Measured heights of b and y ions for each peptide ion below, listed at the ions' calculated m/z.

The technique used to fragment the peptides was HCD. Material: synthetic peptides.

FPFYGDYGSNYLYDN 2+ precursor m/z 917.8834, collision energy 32
133.061; 71 (y1)
245.128; 25 (b2)
248.088; 100 (y2)
411.151; 40 (y3)
524.235; 6 (y4)
555.260; 10 (b4)
612.282; 7 (b5)
727.309; 26 (b6)
890.372; 11 (b7)
947.393; 11 (b8)
1034.425; 10 (b9)
1148.468; 61 (b10)
1311.532; 27 (b11)

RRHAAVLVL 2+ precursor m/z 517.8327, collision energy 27
132.102; 4 (y1)
231.170; 13 (y2)
296.675; 3 (b5^2)
313.210; 6 (b2)
346.209; 18 (b6^2)
402.751; 55 (b7^2)
450.268; 4 (b3)
452.285; 100 (b8^2)
691.411; 4 (b6)
722.456; 6 (y7)
804.495; 5 (b7)

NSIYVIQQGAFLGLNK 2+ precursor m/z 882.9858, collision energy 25
147.113; 7 (y1)
202.082; 23 (b2)
261.156; 30 (y2)
315.166; 100 (b3)
374.240; 10 (y3)
431.261; 58 (y4)
478.230; 63 (b4)
538.298; 2 (y10^2)
544.345; 28 (y5)
577.298; 59 (b5)
594.840; 5 (y11^2)
644.375; 3 (y12^2)
690.382; 23 (b6)
691.414; 26 (y6)
725.906; 15 (y13^2)
762.451; 12 (y7)
782.448; 7 (y14^2)
818.441; 9 (b7)
819.472; 73 (y8)
946.499; 12 (b8)
947.531; 46 (y9)
1003.521; 4 (b9)
1074.558; 7 (b10)
1075.589; 77 (y10)
1188.674; 94 (y11)
1221.626; 6 (b11)
1287.742; 48 (y12)
1334.710; 5 (b12)
1391.732; 2 (b13)
1450.805; 57 (y13)
1504.816; 3 (b14)
1563.889; 3 (y14)

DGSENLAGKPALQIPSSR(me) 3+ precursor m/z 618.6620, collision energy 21
230.629; 10 (y4^2)
260.088; 4 (b3)
287.171; 4 (y5^2)
351.201; 3 (y6^2)
389.130; 5 (b4)
407.743; 2 (y7^2)
460.251; 69 (y4)
491.788; 8 (y9^2)
503.173; 5 (b5)
520.754; 2 (b11^2)
555.835; 4 (y10^2)
573.336; 14 (y5)
577.296; 4 (b12^2)
584.346; 44 (y11^2)
616.257; 22 (b6)
619.864; 100 (y12^2)
641.325; 27 (b13^2)
676.406; 22 (y13^2)
687.294; 10 (b7)
697.867; 20 (b14^2)
701.394; 10 (y6)
733.428; 26 (y14^2)
744.316; 2 (b8)
797.949; 5 (y15^2)
814.478; 1 (y7)
841.465; 1 (y16^2)
872.411; 3 (b9)
982.568; 3 (y9)
1040.501; 2 (b11)
1153.585; 3 (b12)
1281.643; 3 (b13)
1394.727; 2 (b14)

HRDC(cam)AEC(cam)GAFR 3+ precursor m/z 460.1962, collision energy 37
147.587; 9 (b2^2)
175.119; 49 (y1)
205.101; 19 (b3^2)
285.116; 72 (b4^2)
294.167; 11 (b2)
305.642; 3 (y5^2)
320.635; 35 (b5^2)
322.187; 24 (y2)
385.156; 28 (b6^2)
393.224; 18 (y3)
409.194; 23 (b3)
450.246; 95 (y4)
465.171; 3 (b7^2)
493.682; 8 (b8^2)
569.225; 29 (b4)
610.277; 100 (y5)
621.261; 18 (y10^2)
640.262; 27 (b5)
739.319; 25 (y6)
769.305; 25 (b6)
810.356; 5 (y7)
970.387; 2 (y8)

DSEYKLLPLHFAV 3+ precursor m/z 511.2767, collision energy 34
118.086; 22 (y1)
189.123; 10 (y2)
203.066; 21 (b2)
312.137; 1 (b5^2)
332.109; 28 (b3)
336.192; 4 (y3)
342.197; 47 (y6^2)
368.679; 3 (b6^2)
398.739; 2 (y7^2)
473.251; 38 (y4)
473.748; 1 (b8^2)
495.172; 28 (b4)
519.329; 5 (y9^2)
586.335; 9 (y5)
598.819; 12 (b10^2)
600.861; 4 (y10^2)
623.267; 21 (b5)
665.382; 10 (y11^2)
672.353; 4 (b11^2)
683.388; 100 (y6)
707.872; 2 (b12^2)
708.898; 2 (y12^2)
736.351; 93 (b6)
796.472; 8 (y7)
849.435; 9 (b7)
909.556; 4 (y8)
1059.572; 5 (b9)

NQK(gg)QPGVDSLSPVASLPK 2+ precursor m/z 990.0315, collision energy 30
147.113; 3 (y1)
243.109; 14 (b2)
244.166; 32 (y2)
357.250; 5 (y3)
444.282; 7 (y4)
485.247; 55 (b3)
515.319; 8 (y5)
613.305; 29 (b4)
683.341; 2 (b12^2)
683.882; 5 (y14^2)
710.358; 2 (b5)
711.440; 25 (y7)
767.379; 3 (b6)
798.472; 12 (y8)
866.448; 5 (b7)
868.981; 3 (y16^2)
911.556; 2 (y9)
998.588; 13 (y10)
1113.615; 17 (y11)
1181.591; 2 (b10)
1212.683; 3 (y12)
1269.705; 8 (y13)
1366.758; 100 (y14)
1494.816; 6 (y15)

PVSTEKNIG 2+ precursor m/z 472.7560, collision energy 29
189.123; 14 (y2)
197.128; 87 (b2)
284.160; 14 (b3)
303.166; 1 (y3)
321.676; 2 (b6^2)
378.698; 12 (b7^2)
385.208; 1 (b4)
431.261; 15 (y4)
435.240; 15 (b8^2)
514.251; 11 (b5)
642.346; 22 (b6)
661.352; 12 (y6)
748.384; 100 (y7)
756.389; 20 (b7)
847.452; 29 (y8)